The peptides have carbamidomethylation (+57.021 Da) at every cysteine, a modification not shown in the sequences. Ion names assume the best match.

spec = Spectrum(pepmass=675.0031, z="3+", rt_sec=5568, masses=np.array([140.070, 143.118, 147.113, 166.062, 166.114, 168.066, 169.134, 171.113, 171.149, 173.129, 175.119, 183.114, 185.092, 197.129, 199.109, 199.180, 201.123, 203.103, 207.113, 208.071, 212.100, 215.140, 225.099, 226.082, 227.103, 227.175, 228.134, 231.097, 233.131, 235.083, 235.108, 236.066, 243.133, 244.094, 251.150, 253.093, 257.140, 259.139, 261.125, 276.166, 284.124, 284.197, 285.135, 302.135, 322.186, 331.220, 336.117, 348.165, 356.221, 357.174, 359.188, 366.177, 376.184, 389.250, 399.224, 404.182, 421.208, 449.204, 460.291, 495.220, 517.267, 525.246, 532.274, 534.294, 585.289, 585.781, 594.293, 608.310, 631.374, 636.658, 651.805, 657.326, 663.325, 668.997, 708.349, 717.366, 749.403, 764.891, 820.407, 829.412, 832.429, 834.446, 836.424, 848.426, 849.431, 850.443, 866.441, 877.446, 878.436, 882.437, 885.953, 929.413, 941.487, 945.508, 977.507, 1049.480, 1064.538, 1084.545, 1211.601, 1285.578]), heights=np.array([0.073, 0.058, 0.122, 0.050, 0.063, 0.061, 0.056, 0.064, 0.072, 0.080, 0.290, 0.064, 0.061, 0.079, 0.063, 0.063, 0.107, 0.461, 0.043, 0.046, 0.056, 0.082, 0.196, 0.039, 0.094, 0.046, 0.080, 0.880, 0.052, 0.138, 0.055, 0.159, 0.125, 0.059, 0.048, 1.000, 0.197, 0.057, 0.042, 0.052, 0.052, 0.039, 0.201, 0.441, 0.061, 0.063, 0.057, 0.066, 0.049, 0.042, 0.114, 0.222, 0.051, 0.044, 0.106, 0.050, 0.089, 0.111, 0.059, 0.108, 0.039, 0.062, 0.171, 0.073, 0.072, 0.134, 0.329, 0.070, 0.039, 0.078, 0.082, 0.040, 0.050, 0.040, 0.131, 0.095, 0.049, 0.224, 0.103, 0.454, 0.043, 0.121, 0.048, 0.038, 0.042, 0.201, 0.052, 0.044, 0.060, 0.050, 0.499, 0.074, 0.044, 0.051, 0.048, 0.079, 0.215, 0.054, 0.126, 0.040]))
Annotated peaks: y1+ +R at 175.119 | y2+ +R at 331.220 | y2++ at 166.114 | y5+ +EQE at 717.366 | y5++ at 359.188 | y9++ at 594.293 | y10++ +D at 651.805 | y11++ +I at 708.349 | y12++ +L at 764.891 | y13++ +E at 829.412 | y14++ +L at 885.953 | y15+++ +H at 636.658 | b2+ +DH at 253.093 | b3+ +L at 366.177 | b4+ +E at 495.220 | b5+ +L at 608.310 | b7+ +ID at 836.424 | y7-NH3+ at 929.413 | y9-H2O++ at 585.289 | y9-NH3++ at 585.781 | y10-NH3+ at 1285.578 | y13-H2O++ at 820.407 | y14-NH3++ at 877.446 | b2-H2O+ at 235.083 | b3-H2O+ at 348.165 | a2+ at 225.099 | prec-H2O+++ at 668.997 | internal-LI-CO at 199.180 | internal-LE-CO at 215.140 | internal-LI at 227.175 | internal-LN at 228.134 | internal-LE at 243.133 | internal-DQ at 244.094 | internal-HL at 251.150 | internal-LEL at 356.221
Peptide: DHLELIDQLNDEQERR
Estimated confidence: 0.99
PTMs: none
Calculated mass: 2021.9766 Da
Bond coverage: 10 of 15
Protein match: Ribosome-binding protein 1 (tcc-1, Q9GRZ9)
Location: 648-663
Taxon: Caenorhabditis elegans

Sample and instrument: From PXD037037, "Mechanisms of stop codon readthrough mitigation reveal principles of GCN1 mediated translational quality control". The study covers Caenorhabditis elegans and Homo sapiens. Proteolysis was carried out with trypsin. How were the spectra acquired? On Q Exactive HF, using HCD.